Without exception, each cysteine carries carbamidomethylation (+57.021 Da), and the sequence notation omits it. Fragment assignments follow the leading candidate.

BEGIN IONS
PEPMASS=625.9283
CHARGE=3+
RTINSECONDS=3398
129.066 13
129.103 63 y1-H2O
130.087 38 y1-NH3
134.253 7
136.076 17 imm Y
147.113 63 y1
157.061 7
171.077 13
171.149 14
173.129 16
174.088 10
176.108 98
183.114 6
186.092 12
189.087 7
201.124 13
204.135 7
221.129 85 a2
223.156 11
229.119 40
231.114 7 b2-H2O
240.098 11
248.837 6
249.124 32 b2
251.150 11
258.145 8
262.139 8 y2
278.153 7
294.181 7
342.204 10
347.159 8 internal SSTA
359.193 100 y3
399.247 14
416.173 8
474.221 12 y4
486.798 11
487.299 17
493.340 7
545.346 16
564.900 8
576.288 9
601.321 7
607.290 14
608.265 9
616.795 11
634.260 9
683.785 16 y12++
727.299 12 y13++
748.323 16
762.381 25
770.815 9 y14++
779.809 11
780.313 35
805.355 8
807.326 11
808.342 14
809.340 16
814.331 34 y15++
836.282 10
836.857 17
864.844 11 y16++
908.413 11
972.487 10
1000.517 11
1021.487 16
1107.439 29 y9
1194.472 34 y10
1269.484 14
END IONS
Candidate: FTSSSTASSYN[+0.9840]HMDPDK, highly likely
Modifications: deamidation on N11 | Formula: C78H114N20O32S | Bonds covered: 11 of 16 | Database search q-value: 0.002 | Taxon: Mus musculus | Measured neutral mass: 1874.763 Da

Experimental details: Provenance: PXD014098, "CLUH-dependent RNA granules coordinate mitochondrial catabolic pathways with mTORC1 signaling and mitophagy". In terms of species, the sample is from Mus musculus. The sample: material: primary hepatocytes; genotype: liver-specific Cluh knockout. Digestion: trypsin. Fragment spectra were generated by HCD and measured on Q Exactive.